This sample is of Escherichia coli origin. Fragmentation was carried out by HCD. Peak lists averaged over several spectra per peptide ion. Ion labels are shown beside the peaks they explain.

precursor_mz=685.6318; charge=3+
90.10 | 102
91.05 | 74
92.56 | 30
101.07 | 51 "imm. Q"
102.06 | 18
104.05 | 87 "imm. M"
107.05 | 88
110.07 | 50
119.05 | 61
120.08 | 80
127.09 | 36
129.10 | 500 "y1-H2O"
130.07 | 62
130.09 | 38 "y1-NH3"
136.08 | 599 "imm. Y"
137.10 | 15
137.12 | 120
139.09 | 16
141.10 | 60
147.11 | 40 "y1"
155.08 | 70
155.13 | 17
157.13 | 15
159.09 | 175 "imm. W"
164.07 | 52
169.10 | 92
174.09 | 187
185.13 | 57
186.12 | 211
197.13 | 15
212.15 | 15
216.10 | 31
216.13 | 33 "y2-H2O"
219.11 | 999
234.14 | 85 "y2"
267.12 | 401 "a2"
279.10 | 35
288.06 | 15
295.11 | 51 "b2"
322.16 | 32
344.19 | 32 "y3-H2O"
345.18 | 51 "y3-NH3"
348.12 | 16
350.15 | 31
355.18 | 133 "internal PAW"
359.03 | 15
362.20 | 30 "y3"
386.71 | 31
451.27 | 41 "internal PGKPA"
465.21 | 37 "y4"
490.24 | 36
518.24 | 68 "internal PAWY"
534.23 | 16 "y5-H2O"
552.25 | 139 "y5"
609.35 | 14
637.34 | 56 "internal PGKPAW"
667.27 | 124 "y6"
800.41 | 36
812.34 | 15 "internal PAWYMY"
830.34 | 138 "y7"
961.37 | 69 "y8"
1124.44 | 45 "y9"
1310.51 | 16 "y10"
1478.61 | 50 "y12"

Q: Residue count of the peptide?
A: The peptide has 17 residues.

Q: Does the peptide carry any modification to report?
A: No modifications to list.

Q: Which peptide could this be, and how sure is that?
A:
- YMPGKPAWYMYDSCQSK | 99%

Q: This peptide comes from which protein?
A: Putative acyl-CoA thioester hydrolase YbhC (ybhC, P46130), residues 172 to 188.